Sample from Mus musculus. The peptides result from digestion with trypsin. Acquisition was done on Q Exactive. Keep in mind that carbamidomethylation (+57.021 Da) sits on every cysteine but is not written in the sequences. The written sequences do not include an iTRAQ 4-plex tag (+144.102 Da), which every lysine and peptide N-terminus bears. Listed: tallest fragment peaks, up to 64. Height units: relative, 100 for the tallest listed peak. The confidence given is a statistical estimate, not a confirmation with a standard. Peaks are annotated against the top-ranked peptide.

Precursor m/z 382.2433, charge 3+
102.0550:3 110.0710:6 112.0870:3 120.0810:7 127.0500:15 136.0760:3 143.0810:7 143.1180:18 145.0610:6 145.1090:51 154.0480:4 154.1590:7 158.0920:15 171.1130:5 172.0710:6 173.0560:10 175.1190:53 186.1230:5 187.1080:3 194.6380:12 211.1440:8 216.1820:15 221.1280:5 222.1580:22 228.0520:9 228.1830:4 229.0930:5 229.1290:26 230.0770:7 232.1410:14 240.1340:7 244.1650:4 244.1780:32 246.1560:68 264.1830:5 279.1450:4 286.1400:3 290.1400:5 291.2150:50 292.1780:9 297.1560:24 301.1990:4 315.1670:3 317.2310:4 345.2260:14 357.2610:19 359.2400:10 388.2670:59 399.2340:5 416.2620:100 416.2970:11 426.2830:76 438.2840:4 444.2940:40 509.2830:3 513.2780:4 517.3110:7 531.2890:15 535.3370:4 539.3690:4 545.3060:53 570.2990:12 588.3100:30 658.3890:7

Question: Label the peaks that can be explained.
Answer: 291.2150: y1, 388.2670: y2, 194.6380: y2^2+, 232.1410: b1, 345.2260: b2, 416.2620: b3, 545.3060: b4, 658.3890: b5, 186.1230: y2-NH3^2+, 317.2310: a2, 517.3110: a4, 102.0550: imm. E, 145.1090: cleaved tag

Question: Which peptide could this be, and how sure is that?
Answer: SIAELVPK - high, 99%

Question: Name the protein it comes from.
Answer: V-type proton ATPase subunit d 1 (Atp6v0d1, P51863), residues 121 to 128.

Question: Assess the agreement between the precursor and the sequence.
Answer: Calc. m/z 382.2442, error -2.3 ppm.